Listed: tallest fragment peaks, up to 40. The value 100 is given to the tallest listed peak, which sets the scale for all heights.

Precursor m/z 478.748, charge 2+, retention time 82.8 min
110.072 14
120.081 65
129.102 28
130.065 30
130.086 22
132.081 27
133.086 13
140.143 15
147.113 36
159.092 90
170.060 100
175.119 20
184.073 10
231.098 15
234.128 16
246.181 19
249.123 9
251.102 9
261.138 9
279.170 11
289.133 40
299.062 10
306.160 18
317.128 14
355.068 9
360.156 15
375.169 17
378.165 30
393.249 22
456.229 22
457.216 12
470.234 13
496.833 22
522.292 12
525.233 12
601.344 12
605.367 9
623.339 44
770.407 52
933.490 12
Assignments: immonium F 120.081 | y1-18 129.102 | y1-17 130.086 | y1 147.113 | immonium W 159.092 | internal TE 231.098 | y2 246.181 | internal FT 249.123 | a2 306.160 | internal FTE-18 360.156 | internal FTE 378.165 | y3 393.249 | precursor-17(2+) 470.234 | y4 522.292 | internal FTEF 525.233 | y5 623.339 | y6 770.407
What it could be:
* WFTEFVK, probability 0.99
Formula: C49H65N9O11; Calculated monoisotopic mass: 955.4804 Da; Share of listed intensity explained: 53%; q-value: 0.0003; Source protein: Exportin-T (A0A0F7SGS0); Measured neutral mass: 955.481 Da; Order not shown by the fragments: none

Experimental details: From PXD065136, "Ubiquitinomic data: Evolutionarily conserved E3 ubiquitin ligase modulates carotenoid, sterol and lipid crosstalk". Derived from Phaffia rhodozyma. The sample: strain: CBS 6938; material: cells; time: 12 h culture; extract: K-ε-GG ubiquitin remnant peptide enrichment. The digest was prepared with trypsin. Instrument = Q Exactive HF-X; fragmentation = HCD.